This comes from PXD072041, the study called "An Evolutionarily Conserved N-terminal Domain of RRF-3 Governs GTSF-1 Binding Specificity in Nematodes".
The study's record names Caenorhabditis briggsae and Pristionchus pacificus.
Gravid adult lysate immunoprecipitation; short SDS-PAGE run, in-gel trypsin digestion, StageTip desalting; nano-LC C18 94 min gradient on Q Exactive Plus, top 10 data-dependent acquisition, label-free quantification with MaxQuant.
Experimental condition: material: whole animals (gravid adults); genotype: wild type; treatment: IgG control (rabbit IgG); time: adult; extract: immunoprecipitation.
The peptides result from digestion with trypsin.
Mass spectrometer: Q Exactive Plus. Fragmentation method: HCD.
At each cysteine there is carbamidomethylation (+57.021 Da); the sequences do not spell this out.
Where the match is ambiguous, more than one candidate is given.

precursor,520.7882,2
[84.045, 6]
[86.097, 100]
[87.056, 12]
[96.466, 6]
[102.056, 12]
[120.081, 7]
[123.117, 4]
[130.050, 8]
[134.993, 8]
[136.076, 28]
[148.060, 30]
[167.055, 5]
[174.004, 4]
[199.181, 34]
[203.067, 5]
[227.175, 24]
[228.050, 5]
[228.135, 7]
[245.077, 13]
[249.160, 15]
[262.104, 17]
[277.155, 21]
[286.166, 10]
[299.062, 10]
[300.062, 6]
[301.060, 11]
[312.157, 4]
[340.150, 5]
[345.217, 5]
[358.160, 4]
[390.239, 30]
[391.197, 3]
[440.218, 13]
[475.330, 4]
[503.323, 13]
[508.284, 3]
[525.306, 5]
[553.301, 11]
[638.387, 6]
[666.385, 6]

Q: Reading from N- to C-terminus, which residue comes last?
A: E = glutamate.

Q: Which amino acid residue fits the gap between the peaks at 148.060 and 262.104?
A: The residue mass of asparagine (N) is 114.043, which matches the gap of 114.044.

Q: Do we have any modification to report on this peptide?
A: Nope.

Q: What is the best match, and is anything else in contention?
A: LIYLYLNE
Assignment confidence: 99%
Close rivals: none close

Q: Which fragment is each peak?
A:
mz,ion
84.045,imm. E-H2O
86.097,imm. L/I
87.056,imm. N
102.056,imm. E
130.050,y1-H2O
136.076,imm. Y
148.060,y1
199.181,a2
227.175,b2
228.135,int. LN
245.077,y2-NH3
249.160,int. IY-CO
262.104,y2
277.155,int. IY
358.160,y3-NH3
390.239,b3
391.197,int. YLN
440.218,int. YLY
475.330,a4
503.323,b4
553.301,int. IYLY
638.387,a5
666.385,b5

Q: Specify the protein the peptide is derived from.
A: F-ATPase protein 6 (atp6, F2YQ29, Pristionchus pacificus), residues 193 to 200.

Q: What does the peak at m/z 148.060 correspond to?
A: At m/z 148.060 the ion is y1, which denotes the last residue (E), charge 1+.

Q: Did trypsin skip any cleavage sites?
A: It has none.

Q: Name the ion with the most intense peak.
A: The signal at m/z 86.097 is annotated imm. L/I: the immonium ion of leucine or isoleucine.